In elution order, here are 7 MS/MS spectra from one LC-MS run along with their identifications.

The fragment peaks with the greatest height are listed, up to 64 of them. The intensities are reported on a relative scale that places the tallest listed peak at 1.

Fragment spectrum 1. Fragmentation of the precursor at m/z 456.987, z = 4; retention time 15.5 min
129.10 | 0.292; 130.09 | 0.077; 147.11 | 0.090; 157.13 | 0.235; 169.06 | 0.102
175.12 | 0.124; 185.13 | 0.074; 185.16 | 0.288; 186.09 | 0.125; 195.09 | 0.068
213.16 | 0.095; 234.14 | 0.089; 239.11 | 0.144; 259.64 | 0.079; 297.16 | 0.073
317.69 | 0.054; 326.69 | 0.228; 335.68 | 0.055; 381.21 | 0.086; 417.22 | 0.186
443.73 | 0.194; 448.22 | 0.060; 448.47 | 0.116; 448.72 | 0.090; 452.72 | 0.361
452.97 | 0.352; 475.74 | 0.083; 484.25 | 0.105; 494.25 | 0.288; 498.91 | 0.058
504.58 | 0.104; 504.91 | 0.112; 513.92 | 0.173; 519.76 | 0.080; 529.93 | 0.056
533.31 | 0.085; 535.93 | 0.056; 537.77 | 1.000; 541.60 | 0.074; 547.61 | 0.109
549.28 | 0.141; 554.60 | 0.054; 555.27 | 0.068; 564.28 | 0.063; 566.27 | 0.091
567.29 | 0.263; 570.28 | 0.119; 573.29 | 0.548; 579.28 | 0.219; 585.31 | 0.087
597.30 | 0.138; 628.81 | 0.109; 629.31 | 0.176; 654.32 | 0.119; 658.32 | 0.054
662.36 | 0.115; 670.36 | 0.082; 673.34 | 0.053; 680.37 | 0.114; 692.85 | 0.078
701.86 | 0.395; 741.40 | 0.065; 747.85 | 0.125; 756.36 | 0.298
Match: ALTHGSIASTTRPDNQR (confidence 99%)
Matched peaks:
129.10 | 0.292 none; 130.09 | 0.077 none; 147.11 | 0.090 none; 157.13 | 0.235 a2+; 169.06 | 0.102 none
175.12 | 0.124 y1+; 185.13 | 0.074 b2+; 185.16 | 0.288 none; 186.09 | 0.125 none; 195.09 | 0.068 int(HG)
213.16 | 0.095 none; 234.14 | 0.089 none; 239.11 | 0.144 int(TH); 259.64 | 0.079 none; 297.16 | 0.073 none
317.69 | 0.054 none; 326.69 | 0.228 none; 335.68 | 0.055 none; 381.21 | 0.086 none; 417.22 | 0.186 y3+
443.73 | 0.194 y7++; 448.22 | 0.060 none; 448.47 | 0.116 none; 448.72 | 0.090 none; 452.72 | 0.361 none
452.97 | 0.352 none; 475.74 | 0.083 none; 484.25 | 0.105 none; 494.25 | 0.288 y8++; 498.91 | 0.058 none
504.58 | 0.104 none; 504.91 | 0.112 none; 513.92 | 0.173 y14+++; 519.76 | 0.080 none; 529.93 | 0.056 none
533.31 | 0.085 none; 535.93 | 0.056 none; 537.77 | 1.000 y9++; 541.60 | 0.074 none; 547.61 | 0.109 y15+++
549.28 | 0.141 b6-H2O+; 554.60 | 0.054 none; 555.27 | 0.068 none; 564.28 | 0.063 y10-H2O++; 566.27 | 0.091 none
567.29 | 0.263 b6+; 570.28 | 0.119 none; 573.29 | 0.548 y10++; 579.28 | 0.219 none; 585.31 | 0.087 y16+++
597.30 | 0.138 none; 628.81 | 0.109 none; 629.31 | 0.176 y5+; 654.32 | 0.119 none; 658.32 | 0.054 none
662.36 | 0.115 b7-H2O+; 670.36 | 0.082 none; 673.34 | 0.053 y12++; 680.37 | 0.114 b7+; 692.85 | 0.078 y13-H2O++
701.86 | 0.395 y13++; 741.40 | 0.065 none; 747.85 | 0.125 none; 756.36 | 0.298 none

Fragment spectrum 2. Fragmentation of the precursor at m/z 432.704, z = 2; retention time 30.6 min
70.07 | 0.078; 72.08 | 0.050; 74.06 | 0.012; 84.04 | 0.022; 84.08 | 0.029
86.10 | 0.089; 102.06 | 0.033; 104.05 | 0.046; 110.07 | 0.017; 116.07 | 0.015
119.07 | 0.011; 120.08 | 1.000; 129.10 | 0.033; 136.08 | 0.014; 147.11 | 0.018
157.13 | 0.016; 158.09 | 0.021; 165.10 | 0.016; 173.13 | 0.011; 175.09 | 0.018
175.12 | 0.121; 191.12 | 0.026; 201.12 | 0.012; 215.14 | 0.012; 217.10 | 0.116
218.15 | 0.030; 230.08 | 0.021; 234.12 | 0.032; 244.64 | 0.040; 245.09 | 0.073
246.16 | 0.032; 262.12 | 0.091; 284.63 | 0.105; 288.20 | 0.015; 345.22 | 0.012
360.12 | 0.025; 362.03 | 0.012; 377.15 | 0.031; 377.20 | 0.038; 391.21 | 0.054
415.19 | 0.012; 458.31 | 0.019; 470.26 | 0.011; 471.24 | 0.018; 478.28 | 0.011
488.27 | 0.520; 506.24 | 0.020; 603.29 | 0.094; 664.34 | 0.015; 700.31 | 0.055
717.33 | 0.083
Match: FNDPCIR (confidence 90%)
Matched peaks:
70.07 | 0.078 imm P; 72.08 | 0.050 none; 74.06 | 0.012 none; 84.04 | 0.022 none; 84.08 | 0.029 none
86.10 | 0.089 imm L/I; 102.06 | 0.033 none; 104.05 | 0.046 none; 110.07 | 0.017 none; 116.07 | 0.015 none
119.07 | 0.011 none; 120.08 | 1.000 imm F; 129.10 | 0.033 none; 136.08 | 0.014 none; 147.11 | 0.018 none
157.13 | 0.016 none; 158.09 | 0.021 y1-NH3+; 165.10 | 0.016 none; 173.13 | 0.011 none; 175.09 | 0.018 none
175.12 | 0.121 y1+; 191.12 | 0.026 none; 201.12 | 0.012 none; 215.14 | 0.012 none; 217.10 | 0.116 none
218.15 | 0.030 none; 230.08 | 0.021 int(ND); 234.12 | 0.032 a2+; 244.64 | 0.040 y4++; 245.09 | 0.073 b2-NH3+
246.16 | 0.032 none; 262.12 | 0.091 b2+; 284.63 | 0.105 none; 288.20 | 0.015 y2+; 345.22 | 0.012 none
360.12 | 0.025 b3-NH3+; 362.03 | 0.012 none; 377.15 | 0.031 b3+; 377.20 | 0.038 none; 391.21 | 0.054 y3+
415.19 | 0.012 none; 458.31 | 0.019 none; 470.26 | 0.011 y4-H2O+; 471.24 | 0.018 y4-NH3+; 478.28 | 0.011 none
488.27 | 0.520 y4+; 506.24 | 0.020 none; 603.29 | 0.094 y5+; 664.34 | 0.015 none; 700.31 | 0.055 y6-NH3+
717.33 | 0.083 y6+

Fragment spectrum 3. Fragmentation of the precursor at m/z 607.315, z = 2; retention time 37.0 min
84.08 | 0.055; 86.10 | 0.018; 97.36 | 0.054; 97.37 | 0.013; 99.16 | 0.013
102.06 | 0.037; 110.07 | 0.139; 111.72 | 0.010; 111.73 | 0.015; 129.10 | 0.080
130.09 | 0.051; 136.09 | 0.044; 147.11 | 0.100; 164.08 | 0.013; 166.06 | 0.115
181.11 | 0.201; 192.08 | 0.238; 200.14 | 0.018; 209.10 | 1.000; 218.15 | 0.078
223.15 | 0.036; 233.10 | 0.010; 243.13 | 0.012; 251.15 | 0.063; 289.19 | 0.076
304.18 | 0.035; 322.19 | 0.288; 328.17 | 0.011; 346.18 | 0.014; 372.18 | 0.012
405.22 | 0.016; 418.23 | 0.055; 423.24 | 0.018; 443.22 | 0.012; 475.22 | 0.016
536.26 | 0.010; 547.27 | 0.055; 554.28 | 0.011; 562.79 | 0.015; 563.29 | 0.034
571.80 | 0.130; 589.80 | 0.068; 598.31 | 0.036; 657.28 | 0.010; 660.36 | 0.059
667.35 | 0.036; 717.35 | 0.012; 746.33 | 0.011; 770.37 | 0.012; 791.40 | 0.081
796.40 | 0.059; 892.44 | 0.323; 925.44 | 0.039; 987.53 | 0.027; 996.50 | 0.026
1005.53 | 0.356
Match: AHLTMLEEAAK (confidence 99%)
Matched peaks:
84.08 | 0.055 imm K-NH3; 86.10 | 0.018 imm L/I; 97.36 | 0.054 none; 97.37 | 0.013 none; 99.16 | 0.013 none
102.06 | 0.037 imm E; 110.07 | 0.139 imm H; 111.72 | 0.010 none; 111.73 | 0.015 none; 129.10 | 0.080 y1-H2O+
130.09 | 0.051 y1-NH3+; 136.09 | 0.044 none; 147.11 | 0.100 y1+; 164.08 | 0.013 none; 166.06 | 0.115 none
181.11 | 0.201 a2+; 192.08 | 0.238 none; 200.14 | 0.018 y2-H2O+; 209.10 | 1.000 b2+; 218.15 | 0.078 y2+
223.15 | 0.036 int(HL-CO); 233.10 | 0.010 int(TM); 243.13 | 0.012 int(LE); 251.15 | 0.063 int(HL); 289.19 | 0.076 y3+
304.18 | 0.035 b3-H2O+; 322.19 | 0.288 b3+; 328.17 | 0.011 int(LTM-H2O); 346.18 | 0.014 int(LTM); 372.18 | 0.012 int(LEE)
405.22 | 0.016 b4-H2O+; 418.23 | 0.055 y4+; 423.24 | 0.018 b4+; 443.22 | 0.012 int(LEEA); 475.22 | 0.016 int(TMLE)
536.26 | 0.010 b5-H2O+; 547.27 | 0.055 y5+; 554.28 | 0.011 b5+; 562.79 | 0.015 y10-H2O++; 563.29 | 0.034 none
571.80 | 0.130 y10++; 589.80 | 0.068 none; 598.31 | 0.036 prec-H2O++; 657.28 | 0.010 none; 660.36 | 0.059 y6+
667.35 | 0.036 b6+; 717.35 | 0.012 none; 746.33 | 0.011 none; 770.37 | 0.012 none; 791.40 | 0.081 y7+
796.40 | 0.059 b7+; 892.44 | 0.323 y8+; 925.44 | 0.039 b8+; 987.53 | 0.027 y9-H2O+; 996.50 | 0.026 none
1005.53 | 0.356 y9+

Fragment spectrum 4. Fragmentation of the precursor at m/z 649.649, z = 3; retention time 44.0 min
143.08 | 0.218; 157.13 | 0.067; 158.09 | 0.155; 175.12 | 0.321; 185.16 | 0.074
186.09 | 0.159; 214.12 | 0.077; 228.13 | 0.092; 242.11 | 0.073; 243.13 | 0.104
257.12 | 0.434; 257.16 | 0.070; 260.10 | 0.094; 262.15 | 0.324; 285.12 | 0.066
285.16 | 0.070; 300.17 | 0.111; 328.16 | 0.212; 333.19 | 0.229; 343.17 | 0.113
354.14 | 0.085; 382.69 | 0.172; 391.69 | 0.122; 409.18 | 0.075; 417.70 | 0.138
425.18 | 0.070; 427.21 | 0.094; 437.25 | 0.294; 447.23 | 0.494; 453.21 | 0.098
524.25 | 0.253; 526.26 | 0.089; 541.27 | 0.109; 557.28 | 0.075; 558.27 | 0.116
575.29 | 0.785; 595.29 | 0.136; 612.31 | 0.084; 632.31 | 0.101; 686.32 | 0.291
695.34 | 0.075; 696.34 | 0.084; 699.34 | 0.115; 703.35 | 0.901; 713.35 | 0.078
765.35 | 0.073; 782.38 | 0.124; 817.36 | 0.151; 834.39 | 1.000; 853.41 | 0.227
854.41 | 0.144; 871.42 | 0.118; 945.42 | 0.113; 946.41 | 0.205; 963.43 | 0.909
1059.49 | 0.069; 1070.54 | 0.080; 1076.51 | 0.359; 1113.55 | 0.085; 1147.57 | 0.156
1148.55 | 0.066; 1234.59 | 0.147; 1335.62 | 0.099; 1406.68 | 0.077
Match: AANAGGVATSALEMQQNASR (confidence 99%)
Matched peaks:
143.08 | 0.218 b2+; 157.13 | 0.067 none; 158.09 | 0.155 y1-NH3+; 175.12 | 0.321 y1+; 185.16 | 0.074 none
186.09 | 0.159 int(AN); 214.12 | 0.077 int(GGV); 228.13 | 0.092 int(GVA); 242.11 | 0.073 none; 243.13 | 0.104 int(LE)
257.12 | 0.434 b3+; 257.16 | 0.070 none; 260.10 | 0.094 none; 262.15 | 0.324 y2+; 285.12 | 0.066 none
285.16 | 0.070 int(AGGV); 300.17 | 0.111 a4+; 328.16 | 0.212 b4+; 333.19 | 0.229 y3+; 343.17 | 0.113 y6-H2O++
354.14 | 0.085 none; 382.69 | 0.172 none; 391.69 | 0.122 none; 409.18 | 0.075 y7-NH3++; 417.70 | 0.138 y7++
425.18 | 0.070 b6-NH3+; 427.21 | 0.094 none; 437.25 | 0.294 none; 447.23 | 0.494 y4+; 453.21 | 0.098 none
524.25 | 0.253 b7-NH3+; 526.26 | 0.089 none; 541.27 | 0.109 b7+; 557.28 | 0.075 y5-H2O+; 558.27 | 0.116 y5-NH3+
575.29 | 0.785 y5+; 595.29 | 0.136 b8-NH3+; 612.31 | 0.084 b8+; 632.31 | 0.101 none; 686.32 | 0.291 y6-NH3+
695.34 | 0.075 b9-H2O+; 696.34 | 0.084 b9-NH3+; 699.34 | 0.115 none; 703.35 | 0.901 y6+; 713.35 | 0.078 none
765.35 | 0.073 none; 782.38 | 0.124 b10-H2O+; 817.36 | 0.151 y7-NH3+; 834.39 | 1.000 y7+; 853.41 | 0.227 b11-H2O+
854.41 | 0.144 b11-NH3+; 871.42 | 0.118 b11+; 945.42 | 0.113 y8-H2O+; 946.41 | 0.205 y8-NH3+; 963.43 | 0.909 y8+
1059.49 | 0.069 y9-NH3+; 1070.54 | 0.080 none; 1076.51 | 0.359 y9+; 1113.55 | 0.085 b13+; 1147.57 | 0.156 none
1148.55 | 0.066 none; 1234.59 | 0.147 y11+; 1335.62 | 0.099 none; 1406.68 | 0.077 y13+

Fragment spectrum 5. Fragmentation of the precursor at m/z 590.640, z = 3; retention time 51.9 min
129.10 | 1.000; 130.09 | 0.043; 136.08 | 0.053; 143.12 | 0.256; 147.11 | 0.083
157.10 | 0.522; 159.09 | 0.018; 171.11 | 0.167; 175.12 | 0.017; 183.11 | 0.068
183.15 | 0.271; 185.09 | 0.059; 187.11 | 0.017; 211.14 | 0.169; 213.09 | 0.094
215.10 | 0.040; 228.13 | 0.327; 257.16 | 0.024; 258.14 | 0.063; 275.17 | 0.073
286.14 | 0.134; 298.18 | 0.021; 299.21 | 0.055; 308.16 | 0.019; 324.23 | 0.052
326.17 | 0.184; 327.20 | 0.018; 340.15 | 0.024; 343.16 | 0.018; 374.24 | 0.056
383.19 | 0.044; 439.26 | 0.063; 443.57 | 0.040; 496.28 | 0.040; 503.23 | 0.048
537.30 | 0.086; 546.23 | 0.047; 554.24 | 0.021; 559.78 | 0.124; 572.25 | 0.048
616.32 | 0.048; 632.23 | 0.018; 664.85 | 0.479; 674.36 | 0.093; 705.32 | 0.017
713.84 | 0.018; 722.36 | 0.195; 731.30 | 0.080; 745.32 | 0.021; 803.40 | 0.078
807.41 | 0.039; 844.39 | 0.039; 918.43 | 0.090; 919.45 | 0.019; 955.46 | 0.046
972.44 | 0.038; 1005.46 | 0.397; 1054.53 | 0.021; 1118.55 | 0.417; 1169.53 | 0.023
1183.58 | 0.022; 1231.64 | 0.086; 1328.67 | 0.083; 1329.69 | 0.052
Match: GVAVDPILSDEHYVQK (confidence 99%)
Matched peaks:
129.10 | 1.000 a2+; 130.09 | 0.043 y1-NH3+; 136.08 | 0.053 imm Y; 143.12 | 0.256 int(VA-CO); 147.11 | 0.083 y1+
157.10 | 0.522 b2+; 159.09 | 0.018 none; 171.11 | 0.167 int(VA); 175.12 | 0.017 none; 183.11 | 0.068 none
183.15 | 0.271 int(PI-CO); 185.09 | 0.059 int(DP-CO); 187.11 | 0.017 int(VD-CO); 211.14 | 0.169 int(PI); 213.09 | 0.094 int(DP)
215.10 | 0.040 int(VD); 228.13 | 0.327 b3+; 257.16 | 0.024 y2-H2O+; 258.14 | 0.063 y2-NH3+; 275.17 | 0.073 y2+
286.14 | 0.134 int(AVD); 298.18 | 0.021 none; 299.21 | 0.055 a4+; 308.16 | 0.019 none; 324.23 | 0.052 int(PIL)
326.17 | 0.184 int(DPI); 327.20 | 0.018 b4+; 340.15 | 0.024 none; 343.16 | 0.018 none; 374.24 | 0.056 y3+
383.19 | 0.044 int(AVDP); 439.26 | 0.063 int(DPIL); 443.57 | 0.040 none; 496.28 | 0.040 none; 503.23 | 0.048 y8++
537.30 | 0.086 y4+; 546.23 | 0.047 none; 554.24 | 0.021 none; 559.78 | 0.124 y9++; 572.25 | 0.048 none
616.32 | 0.048 y10++; 632.23 | 0.018 none; 664.85 | 0.479 y11++; 674.36 | 0.093 y5+; 705.32 | 0.017 none
713.84 | 0.018 y12-NH3++; 722.36 | 0.195 y12++; 731.30 | 0.080 none; 745.32 | 0.021 none; 803.40 | 0.078 y6+
807.41 | 0.039 y14++; 844.39 | 0.039 none; 918.43 | 0.090 y7+; 919.45 | 0.019 none; 955.46 | 0.046 none
972.44 | 0.038 none; 1005.46 | 0.397 y8+; 1054.53 | 0.021 none; 1118.55 | 0.417 y9+; 1169.53 | 0.023 none
1183.58 | 0.022 none; 1231.64 | 0.086 y10+; 1328.67 | 0.083 y11+; 1329.69 | 0.052 none

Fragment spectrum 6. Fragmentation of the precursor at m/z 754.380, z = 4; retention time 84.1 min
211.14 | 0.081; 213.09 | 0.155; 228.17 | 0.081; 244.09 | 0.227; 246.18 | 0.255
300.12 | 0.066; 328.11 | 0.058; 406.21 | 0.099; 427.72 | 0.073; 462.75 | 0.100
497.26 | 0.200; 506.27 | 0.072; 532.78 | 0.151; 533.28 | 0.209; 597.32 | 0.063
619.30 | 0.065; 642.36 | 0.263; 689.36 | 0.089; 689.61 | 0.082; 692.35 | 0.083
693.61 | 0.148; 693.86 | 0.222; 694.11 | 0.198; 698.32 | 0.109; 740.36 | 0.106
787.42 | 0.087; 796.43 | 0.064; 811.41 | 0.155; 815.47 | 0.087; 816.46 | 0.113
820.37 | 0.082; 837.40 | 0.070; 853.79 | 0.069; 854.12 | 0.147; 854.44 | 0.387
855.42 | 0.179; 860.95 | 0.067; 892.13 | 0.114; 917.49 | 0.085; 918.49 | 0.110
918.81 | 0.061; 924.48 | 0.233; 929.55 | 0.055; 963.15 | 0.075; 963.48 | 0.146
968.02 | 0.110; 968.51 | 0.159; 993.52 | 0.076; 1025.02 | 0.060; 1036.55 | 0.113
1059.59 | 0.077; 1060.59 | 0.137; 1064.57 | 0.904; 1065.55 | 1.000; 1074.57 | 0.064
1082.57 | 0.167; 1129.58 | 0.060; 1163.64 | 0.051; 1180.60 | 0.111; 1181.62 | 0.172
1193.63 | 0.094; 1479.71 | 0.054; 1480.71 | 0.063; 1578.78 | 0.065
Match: GADPDSLTWHTLEGIEVKPLYTETDVK (confidence 99%)
Matched peaks:
211.14 | 0.081 none; 213.09 | 0.155 none; 228.17 | 0.081 y2-H2O+; 244.09 | 0.227 b3+; 246.18 | 0.255 y2+
300.12 | 0.066 int(PDS); 328.11 | 0.058 int(DPD); 406.21 | 0.099 none; 427.72 | 0.073 none; 462.75 | 0.100 none
497.26 | 0.200 none; 506.27 | 0.072 none; 532.78 | 0.151 none; 533.28 | 0.209 y9++; 597.32 | 0.063 y10++
619.30 | 0.065 none; 642.36 | 0.263 none; 689.36 | 0.089 none; 689.61 | 0.082 none; 692.35 | 0.083 y6+
693.61 | 0.148 y24++++; 693.86 | 0.222 y24++++ iso1; 694.11 | 0.198 y24++++ iso2; 698.32 | 0.109 none; 740.36 | 0.106 none
787.42 | 0.087 y14-H2O++; 796.43 | 0.064 y14++; 811.41 | 0.155 none; 815.47 | 0.087 none; 816.46 | 0.113 none
820.37 | 0.082 none; 837.40 | 0.070 y7-H2O+; 853.79 | 0.069 y22+++; 854.12 | 0.147 y22+++ iso1; 854.44 | 0.387 none
855.42 | 0.179 y7+; 860.95 | 0.067 y15++; 892.13 | 0.114 y23+++; 917.49 | 0.085 y16++; 918.49 | 0.110 none
918.81 | 0.061 none; 924.48 | 0.233 y24+++; 929.55 | 0.055 none; 963.15 | 0.075 none; 963.48 | 0.146 none
968.02 | 0.110 y17++; 968.51 | 0.159 y8+; 993.52 | 0.076 none; 1025.02 | 0.060 none; 1036.55 | 0.113 y18++
1059.59 | 0.077 none; 1060.59 | 0.137 none; 1064.57 | 0.904 none; 1065.55 | 1.000 y9+; 1074.57 | 0.064 none
1082.57 | 0.167 none; 1129.58 | 0.060 y19++; 1163.64 | 0.051 none; 1180.60 | 0.111 none; 1181.62 | 0.172 none
1193.63 | 0.094 y10+; 1479.71 | 0.054 none; 1480.71 | 0.063 none; 1578.78 | 0.065 none

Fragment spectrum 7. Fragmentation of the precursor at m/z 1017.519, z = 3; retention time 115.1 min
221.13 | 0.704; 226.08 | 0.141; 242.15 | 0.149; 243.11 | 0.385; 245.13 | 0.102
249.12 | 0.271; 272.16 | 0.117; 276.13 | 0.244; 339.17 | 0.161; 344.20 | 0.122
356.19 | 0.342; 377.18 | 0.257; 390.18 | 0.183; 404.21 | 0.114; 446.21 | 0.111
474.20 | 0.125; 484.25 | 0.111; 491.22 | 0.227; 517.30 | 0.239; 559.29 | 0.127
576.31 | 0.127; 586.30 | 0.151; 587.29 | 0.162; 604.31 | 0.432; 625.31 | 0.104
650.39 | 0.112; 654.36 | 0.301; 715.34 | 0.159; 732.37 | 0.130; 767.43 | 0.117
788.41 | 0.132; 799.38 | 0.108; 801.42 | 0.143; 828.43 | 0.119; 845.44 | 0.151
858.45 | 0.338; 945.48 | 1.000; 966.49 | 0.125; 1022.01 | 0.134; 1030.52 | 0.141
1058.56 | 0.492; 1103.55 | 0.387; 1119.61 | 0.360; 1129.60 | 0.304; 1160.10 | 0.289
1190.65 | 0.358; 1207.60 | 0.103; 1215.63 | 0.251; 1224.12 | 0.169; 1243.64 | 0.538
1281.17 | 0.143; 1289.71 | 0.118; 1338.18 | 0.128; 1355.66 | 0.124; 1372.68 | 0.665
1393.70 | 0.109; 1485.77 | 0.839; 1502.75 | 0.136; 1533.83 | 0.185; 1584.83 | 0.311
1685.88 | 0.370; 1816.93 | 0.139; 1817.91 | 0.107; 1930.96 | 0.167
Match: TFQNLQIFQNMTVLENAISGFHLQEK (confidence 99%)
Matched peaks:
221.13 | 0.704 a2+; 226.08 | 0.141 none; 242.15 | 0.149 int(LQ); 243.11 | 0.385 int(QN); 245.13 | 0.102 none
249.12 | 0.271 b2+; 272.16 | 0.117 int(AIS); 276.13 | 0.244 int(FQ); 339.17 | 0.161 none; 344.20 | 0.122 none
356.19 | 0.342 int(QNL); 377.18 | 0.257 b3+; 390.18 | 0.183 int(FQN); 404.21 | 0.114 y3+; 446.21 | 0.111 int(NMTV)
474.20 | 0.125 b4-NH3+; 484.25 | 0.111 int(QNLQ); 491.22 | 0.227 b4+; 517.30 | 0.239 y4+; 559.29 | 0.127 none
576.31 | 0.127 a5+; 586.30 | 0.151 b5-H2O+; 587.29 | 0.162 b5-NH3+; 604.31 | 0.432 b5+; 625.31 | 0.104 none
650.39 | 0.112 none; 654.36 | 0.301 y5+; 715.34 | 0.159 b6-NH3+; 732.37 | 0.130 b6+; 767.43 | 0.117 none
788.41 | 0.132 none; 799.38 | 0.108 none; 801.42 | 0.143 y6+; 828.43 | 0.119 b7-NH3+; 845.44 | 0.151 none
858.45 | 0.338 y7+; 945.48 | 1.000 y8+; 966.49 | 0.125 none; 1022.01 | 0.134 none; 1030.52 | 0.141 none
1058.56 | 0.492 y9+; 1103.55 | 0.387 y19++; 1119.61 | 0.360 none; 1129.60 | 0.304 y10+; 1160.10 | 0.289 y20++
1190.65 | 0.358 none; 1207.60 | 0.103 none; 1215.63 | 0.251 none; 1224.12 | 0.169 y21++; 1243.64 | 0.538 y11+
1281.17 | 0.143 none; 1289.71 | 0.118 none; 1338.18 | 0.128 none; 1355.66 | 0.124 y12-NH3+; 1372.68 | 0.665 y12+
1393.70 | 0.109 none; 1485.77 | 0.839 y13+; 1502.75 | 0.136 none; 1533.83 | 0.185 none; 1584.83 | 0.311 y14+
1685.88 | 0.370 y15+; 1816.93 | 0.139 y16+; 1817.91 | 0.107 none; 1930.96 | 0.167 y17+

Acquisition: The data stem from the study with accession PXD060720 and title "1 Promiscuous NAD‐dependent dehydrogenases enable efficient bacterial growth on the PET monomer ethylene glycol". Sample source (organism): Paracoccus denitrificans SD1. Conditions of this sample: material: cells. The digesting enzyme was trypsin. Data were collected with HCD fragmentation on Orbitrap Exploris 480.